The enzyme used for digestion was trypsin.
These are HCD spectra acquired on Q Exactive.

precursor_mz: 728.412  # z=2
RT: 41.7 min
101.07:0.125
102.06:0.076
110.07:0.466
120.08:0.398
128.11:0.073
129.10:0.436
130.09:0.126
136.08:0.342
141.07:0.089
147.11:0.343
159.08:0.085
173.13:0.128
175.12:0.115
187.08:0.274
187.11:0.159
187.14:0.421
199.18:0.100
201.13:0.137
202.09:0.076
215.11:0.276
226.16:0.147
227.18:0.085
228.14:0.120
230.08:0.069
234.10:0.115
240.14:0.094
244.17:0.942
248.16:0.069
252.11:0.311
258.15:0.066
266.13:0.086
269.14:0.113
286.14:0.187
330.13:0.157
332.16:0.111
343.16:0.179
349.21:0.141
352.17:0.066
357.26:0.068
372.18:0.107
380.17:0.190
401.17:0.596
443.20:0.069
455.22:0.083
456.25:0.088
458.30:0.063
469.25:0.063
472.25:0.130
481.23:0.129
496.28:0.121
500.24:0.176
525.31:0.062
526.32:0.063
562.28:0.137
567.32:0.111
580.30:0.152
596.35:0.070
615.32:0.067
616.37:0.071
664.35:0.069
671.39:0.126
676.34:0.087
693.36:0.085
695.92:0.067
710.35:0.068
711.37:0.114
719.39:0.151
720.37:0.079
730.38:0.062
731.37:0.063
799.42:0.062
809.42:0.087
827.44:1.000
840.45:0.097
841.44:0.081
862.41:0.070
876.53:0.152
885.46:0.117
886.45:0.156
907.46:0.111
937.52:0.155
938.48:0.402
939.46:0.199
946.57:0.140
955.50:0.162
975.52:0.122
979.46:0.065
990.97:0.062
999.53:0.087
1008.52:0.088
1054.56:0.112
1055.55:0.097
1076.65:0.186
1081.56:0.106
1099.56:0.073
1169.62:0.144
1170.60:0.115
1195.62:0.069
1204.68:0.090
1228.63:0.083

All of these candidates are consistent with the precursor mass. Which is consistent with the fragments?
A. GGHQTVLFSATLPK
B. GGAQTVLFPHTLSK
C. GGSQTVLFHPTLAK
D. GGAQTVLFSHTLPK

A, namely GGHQTVLFSATLPK.

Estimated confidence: secure
Annotation:
147.11 → y_1
244.17 → y_2
357.26 → y_3
458.30 → y_4
616.37 → y_6
876.53 → y_8
1076.65 → y_10
1204.68 → y_11
671.39 → y_12 2+
252.11 → b_3
380.17 → b_4
481.23 → b_5
580.30 → b_6
693.36 → b_7
840.45 → b_8
1099.56 → b_11
129.10 → y_1-H2O
130.09 → y_1-NH3
234.10 → b_3-H2O
562.28 → b_6-H2O
676.34 → b_7-NH3
1081.56 → b_11-H2O
1195.62 → b_12-NH3
719.39 → precursor-H2O 2+
101.07 → imm(Q)
110.07 → imm(H)
120.08 → imm(F)